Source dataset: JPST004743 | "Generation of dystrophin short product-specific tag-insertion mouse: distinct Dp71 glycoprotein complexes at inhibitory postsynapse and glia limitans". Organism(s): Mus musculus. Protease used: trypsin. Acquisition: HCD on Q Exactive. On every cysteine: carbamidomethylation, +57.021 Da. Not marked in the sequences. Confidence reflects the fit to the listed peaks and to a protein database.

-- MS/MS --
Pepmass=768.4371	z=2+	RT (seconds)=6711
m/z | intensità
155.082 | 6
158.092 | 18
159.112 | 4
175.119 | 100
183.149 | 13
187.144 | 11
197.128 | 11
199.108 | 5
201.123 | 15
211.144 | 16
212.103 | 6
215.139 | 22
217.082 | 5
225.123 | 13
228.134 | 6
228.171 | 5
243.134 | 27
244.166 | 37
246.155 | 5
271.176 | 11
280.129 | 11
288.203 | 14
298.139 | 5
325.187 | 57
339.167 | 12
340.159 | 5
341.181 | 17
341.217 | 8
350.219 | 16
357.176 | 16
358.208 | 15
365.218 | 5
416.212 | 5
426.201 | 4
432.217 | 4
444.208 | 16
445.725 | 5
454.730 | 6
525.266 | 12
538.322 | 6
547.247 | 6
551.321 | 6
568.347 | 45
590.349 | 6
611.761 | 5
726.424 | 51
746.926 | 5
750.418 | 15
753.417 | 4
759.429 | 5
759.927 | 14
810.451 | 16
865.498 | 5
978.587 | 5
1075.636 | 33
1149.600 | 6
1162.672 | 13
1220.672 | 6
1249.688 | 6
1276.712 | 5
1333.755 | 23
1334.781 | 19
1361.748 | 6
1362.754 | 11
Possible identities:
1. [Formyl]-TINSPLRPNQVIR (0.85)
Formula: C66H114N22O20; Mass error: +1.1 ppm; Share of listed intensity explained: 57%; Stretches of unproven order: T1-I2, P5-R7, P8-Q10
Identified fragments: 175.119 [y1+]; 726.424 [y6+]; 1075.636 [y9-NH3+]; 243.134 [b2+]; 1333.755 [a12+]; 215.139 [a2+]; 158.092 [y1-NH3+]; 211.144 [PL internal]; 444.208 [b4+]; 357.176 [b3+]; 810.451 [b7+]; 288.203 [y2+]; 759.927 [parent-NH3++]; 183.149 [PL-CO internal]; 1162.672 [y10-NH3+]; 225.123 [b2-H2O+]; 339.167 [b3-H2O+]; 271.176 [y2-NH3+]; 341.217 [QVI internal]; 1149.600 [b10+]; 212.103 [PN internal]; 590.349 [y10++]; 228.134 [IN internal]; 538.322 [y9-NH3++]; 1361.748 [b12+]; 865.498 [y7-NH3+]; 416.212 [a4+]; 978.587 [y8-NH3+]; 1276.712 [y11-NH3+]; 759.429 [parent-H2O++]; 340.159 [PNQ internal]; 426.201 [b4-H2O+]